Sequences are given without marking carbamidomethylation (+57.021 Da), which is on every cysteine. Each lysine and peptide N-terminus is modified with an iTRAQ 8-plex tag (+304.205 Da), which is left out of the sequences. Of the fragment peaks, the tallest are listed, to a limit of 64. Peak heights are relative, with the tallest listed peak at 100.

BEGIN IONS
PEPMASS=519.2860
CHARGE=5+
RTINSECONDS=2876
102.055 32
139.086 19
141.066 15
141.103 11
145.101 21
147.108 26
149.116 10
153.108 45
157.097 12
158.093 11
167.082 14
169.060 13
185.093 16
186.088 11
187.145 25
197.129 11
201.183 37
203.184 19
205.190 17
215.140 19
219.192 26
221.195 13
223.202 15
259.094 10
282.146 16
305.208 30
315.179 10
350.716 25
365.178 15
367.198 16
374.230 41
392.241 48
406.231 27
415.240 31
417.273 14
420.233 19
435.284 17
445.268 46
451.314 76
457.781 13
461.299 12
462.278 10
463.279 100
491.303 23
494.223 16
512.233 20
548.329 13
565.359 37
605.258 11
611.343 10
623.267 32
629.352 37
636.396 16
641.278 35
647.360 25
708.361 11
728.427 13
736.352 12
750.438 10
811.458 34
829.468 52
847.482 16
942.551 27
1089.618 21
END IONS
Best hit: unknown

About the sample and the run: Sampled organism(s): Capra hircus. The sample: strain: Anhui white goat; material: ovary; itraq mix: prepubertal and pubertal ovaries. Proteolysis: trypsin. Data acquired on Q Exactive HF.